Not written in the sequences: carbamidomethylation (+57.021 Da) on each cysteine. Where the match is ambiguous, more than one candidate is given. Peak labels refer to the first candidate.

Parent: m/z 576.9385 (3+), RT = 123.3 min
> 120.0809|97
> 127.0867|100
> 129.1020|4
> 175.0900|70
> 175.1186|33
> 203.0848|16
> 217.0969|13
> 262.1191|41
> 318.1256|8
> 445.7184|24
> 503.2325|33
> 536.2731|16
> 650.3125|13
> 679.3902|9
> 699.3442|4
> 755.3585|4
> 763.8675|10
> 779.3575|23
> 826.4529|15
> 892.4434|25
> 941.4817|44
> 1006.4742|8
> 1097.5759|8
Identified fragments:
y1 175.1186
y5 679.3902
y6 826.4529
y7 941.4817
y9 1097.5759
y12²⁺ 699.3442
y13²⁺ 763.8675
b2 203.0848
y13-NH3²⁺ 755.3585
a2 175.0900
immonium F 120.0809
Match: AMEDANGVDFTQFKR
P(correct): 0.99
Modifications: none
Elemental formula: C74H113N21O25S
Calculated monoisotopic mass: 1727.7937 Da
Bonds covered: 7 of 14
From protein: Aminopeptidase N (pepN, Q88LB8)
Protein positions: 430-444
Organism: Pseudomonas putida
Observed mass: 1727.794 Da
Residues whose order the peaks leave open: A1-M2, D4-N6, G7-V8, T11-K14

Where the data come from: Derived from Pseudomonas putida KT2440. Recorded for this sample: strain: PaW85 (KT2440 isogenic); material: whole cells; genotype: truA deletion; medium: M9 glucose + casamino acids; time: mid-log phase. Digestion of the proteins employed trypsin. Instrument used: LTQ Orbitrap XL.